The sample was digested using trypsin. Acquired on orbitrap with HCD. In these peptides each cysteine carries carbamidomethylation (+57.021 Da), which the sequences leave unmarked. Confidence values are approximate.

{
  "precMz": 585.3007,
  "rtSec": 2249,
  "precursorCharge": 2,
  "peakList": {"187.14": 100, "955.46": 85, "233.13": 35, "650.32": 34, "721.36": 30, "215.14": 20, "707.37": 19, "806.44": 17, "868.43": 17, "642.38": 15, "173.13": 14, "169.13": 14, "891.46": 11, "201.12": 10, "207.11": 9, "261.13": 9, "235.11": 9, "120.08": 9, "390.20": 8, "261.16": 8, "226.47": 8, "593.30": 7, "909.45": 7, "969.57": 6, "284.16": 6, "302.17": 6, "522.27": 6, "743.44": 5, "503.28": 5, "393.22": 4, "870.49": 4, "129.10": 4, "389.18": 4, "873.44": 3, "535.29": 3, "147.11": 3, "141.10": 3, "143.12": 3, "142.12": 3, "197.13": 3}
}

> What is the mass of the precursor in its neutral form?
Mass (neutral) 1168.587 Da, computed as (m/z − 1.00728) × 2.

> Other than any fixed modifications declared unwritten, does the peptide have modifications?
No modifications to list.

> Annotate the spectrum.
393.22 y3 +AFR, 522.27 y4 +E, 593.30 y5 +A, 650.32 y6 +G, 721.36 y7 +A, 868.43 y8 +F, 955.46 y9 +S, 215.14 b2 +TI, 302.17 b3 +S, 197.13 b2-H2O, 284.16 b3-H2O, 187.14 a2, 173.13 int IS-CO, 201.12 int IS, 207.11 int SF-CO, 235.11 int SF, 120.08 imm F

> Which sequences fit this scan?
TISFAGAEAFR (99%)

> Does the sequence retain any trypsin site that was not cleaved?
Zero.

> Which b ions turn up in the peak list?
b2 and b3.

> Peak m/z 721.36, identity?
That's y7 at m/z 721.36, in other words the last 7 residues (AGAEAFR), charge 1+.